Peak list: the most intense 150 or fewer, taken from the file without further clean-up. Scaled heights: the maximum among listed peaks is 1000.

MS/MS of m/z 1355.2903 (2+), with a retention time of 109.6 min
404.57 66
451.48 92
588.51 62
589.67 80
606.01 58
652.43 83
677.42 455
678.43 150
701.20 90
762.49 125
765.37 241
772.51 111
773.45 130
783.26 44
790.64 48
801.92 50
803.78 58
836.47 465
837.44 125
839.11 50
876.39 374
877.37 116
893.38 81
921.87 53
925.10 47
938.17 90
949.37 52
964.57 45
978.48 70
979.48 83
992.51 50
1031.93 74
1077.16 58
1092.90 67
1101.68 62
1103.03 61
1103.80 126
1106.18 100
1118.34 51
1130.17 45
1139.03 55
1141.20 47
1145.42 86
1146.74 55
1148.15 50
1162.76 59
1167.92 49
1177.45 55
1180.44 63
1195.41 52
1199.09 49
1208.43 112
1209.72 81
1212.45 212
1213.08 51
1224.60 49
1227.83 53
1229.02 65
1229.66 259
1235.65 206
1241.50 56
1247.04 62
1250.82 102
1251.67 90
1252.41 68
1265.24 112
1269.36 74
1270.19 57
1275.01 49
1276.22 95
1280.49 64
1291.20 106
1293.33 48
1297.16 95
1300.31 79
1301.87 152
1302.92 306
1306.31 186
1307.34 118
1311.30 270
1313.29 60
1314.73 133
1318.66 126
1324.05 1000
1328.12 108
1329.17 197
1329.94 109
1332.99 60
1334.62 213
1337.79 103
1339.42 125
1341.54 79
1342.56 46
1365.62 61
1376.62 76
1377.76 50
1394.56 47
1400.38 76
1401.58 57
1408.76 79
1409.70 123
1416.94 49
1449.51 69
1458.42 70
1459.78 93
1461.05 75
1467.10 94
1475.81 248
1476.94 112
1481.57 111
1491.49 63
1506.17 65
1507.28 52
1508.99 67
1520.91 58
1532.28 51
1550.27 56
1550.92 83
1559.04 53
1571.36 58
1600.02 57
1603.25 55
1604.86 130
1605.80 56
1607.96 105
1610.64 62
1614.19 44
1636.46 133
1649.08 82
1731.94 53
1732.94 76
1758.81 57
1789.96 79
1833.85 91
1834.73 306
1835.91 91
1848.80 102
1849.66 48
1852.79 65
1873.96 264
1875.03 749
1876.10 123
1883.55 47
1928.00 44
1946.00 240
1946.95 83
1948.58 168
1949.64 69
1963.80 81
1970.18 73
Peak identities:
451.48  y1
652.43  b3
677.42  y3
678.43  y3 13C
765.37  b4
772.51  y4-H2O
773.45  y4-NH3
790.64  y4
836.47  b5
837.44  b5 13C
978.48  y6
1103.80  b8
1250.82  b9
1251.67  b9 13C
1301.87  y9
1408.76  b11
1459.78  y11
1731.94  b14
1873.96  y15
1928.00  y16-NH3
Candidate sequences:
1. [TMTpro]-VM[Oxidation]TIAPGLFGTPLLTSLPEK[TMTpro]: 99%
Formula: C113[13C]14H211N23[15N]4O34S
Monoisotopic mass: 2708.5684 Da
Error: -0.9 ppm
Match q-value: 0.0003
Protein's organism: Homo sapiens

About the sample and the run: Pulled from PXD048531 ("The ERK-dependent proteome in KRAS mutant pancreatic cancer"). Organism(s): Homo sapiens. Sample conditions: material: cultured cells; health: pancreatic ductal adenocarcinoma (KRAS mutant); extract: total peptides (global proteome); multiplexed conditions: SCH772984 1 uM vs vehicle (DMSO), 1 h and 24 h; fraction: 8. Proteolysis was carried out with trypsin. Mass spectrometer Orbitrap Fusion Lumos, fragmentation CID. Fragment m/z values are accurate only to about 0.5.